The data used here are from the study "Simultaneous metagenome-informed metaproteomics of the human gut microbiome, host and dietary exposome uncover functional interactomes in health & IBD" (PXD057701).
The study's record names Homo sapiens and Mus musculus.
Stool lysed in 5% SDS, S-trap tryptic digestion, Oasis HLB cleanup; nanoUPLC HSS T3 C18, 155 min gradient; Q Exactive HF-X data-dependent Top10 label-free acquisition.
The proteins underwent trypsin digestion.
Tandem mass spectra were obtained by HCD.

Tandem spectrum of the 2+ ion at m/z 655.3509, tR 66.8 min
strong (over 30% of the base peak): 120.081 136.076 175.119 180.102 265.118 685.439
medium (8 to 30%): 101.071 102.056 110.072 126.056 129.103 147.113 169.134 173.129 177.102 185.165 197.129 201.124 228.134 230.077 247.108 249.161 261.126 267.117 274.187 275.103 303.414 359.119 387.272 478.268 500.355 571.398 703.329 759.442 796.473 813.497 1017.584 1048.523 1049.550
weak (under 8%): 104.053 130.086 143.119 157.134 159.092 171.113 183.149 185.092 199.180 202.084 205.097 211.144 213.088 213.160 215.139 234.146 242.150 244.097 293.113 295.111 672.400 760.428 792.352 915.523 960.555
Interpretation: EYGFQNAILVR (low, 50%); else EYGFQNALIVR (low, 50%)
The sequence fits with Ile and with Leu.
Fragment matches (top candidate): {"101.071": "imm(Q)", "102.056": "a1", "120.081": "imm(F)", "136.076": "imm(Y)", "175.119": "y1", "177.102": "int(GF-28)", "185.165": "int(LV-28)", "205.097": "int(GF)", "213.160": "int(LV)", "265.118": "a2", "274.187": "y2", "275.103": "b2-18", "293.113": "b2", "387.272": "y3", "500.355": "y4", "571.398": "y5", "685.439": "y6", "796.473": "y7-17", "813.497": "y7", "960.555": "y8", "1017.584": "y9"}